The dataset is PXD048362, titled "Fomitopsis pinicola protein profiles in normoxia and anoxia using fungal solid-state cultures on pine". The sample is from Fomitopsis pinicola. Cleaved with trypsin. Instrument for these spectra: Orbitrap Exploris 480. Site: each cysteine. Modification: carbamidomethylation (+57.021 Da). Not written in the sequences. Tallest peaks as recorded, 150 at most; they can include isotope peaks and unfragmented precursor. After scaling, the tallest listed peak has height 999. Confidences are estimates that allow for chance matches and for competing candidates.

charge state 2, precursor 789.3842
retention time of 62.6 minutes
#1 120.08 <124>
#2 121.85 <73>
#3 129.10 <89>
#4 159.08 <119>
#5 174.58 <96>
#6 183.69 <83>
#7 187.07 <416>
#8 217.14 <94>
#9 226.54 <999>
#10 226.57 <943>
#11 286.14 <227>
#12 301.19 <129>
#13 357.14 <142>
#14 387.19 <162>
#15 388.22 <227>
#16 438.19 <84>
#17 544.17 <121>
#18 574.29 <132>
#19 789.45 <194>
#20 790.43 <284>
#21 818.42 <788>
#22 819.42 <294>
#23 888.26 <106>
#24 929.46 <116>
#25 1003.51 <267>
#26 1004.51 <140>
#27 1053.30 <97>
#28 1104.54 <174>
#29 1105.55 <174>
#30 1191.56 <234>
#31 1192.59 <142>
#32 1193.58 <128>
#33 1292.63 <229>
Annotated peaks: 120.08 is Imm-F, 129.10 is y1-H2O+, 159.08 is a2+, 187.07 is b2+, 286.14 is b3+, 301.19 is y3+, 387.19 is b4+, 388.22 is y4+, 574.29 is y5+, 818.42 is y7+, 819.42 is y7+ isotope, 929.46 is y8-NH3+, 1003.51 is y9+, 1004.51 is y9+ isotope, 1104.54 is y10+, 1105.55 is y10+ isotope, 1191.56 is y11+, 1292.63 is y12+
Shortlist: {"DAVTSTGQPFWSGPK": 0.99}
Modifications: none | Molecular formula: C71H104N18O23 | Monoisotopic mass: 1576.7522 Da | Precursor error: +1.1 ppm | Explained intensity: 53% | Backbone bonds with an ion: 9 of 14 | Precursor neutral mass: 1576.754 Da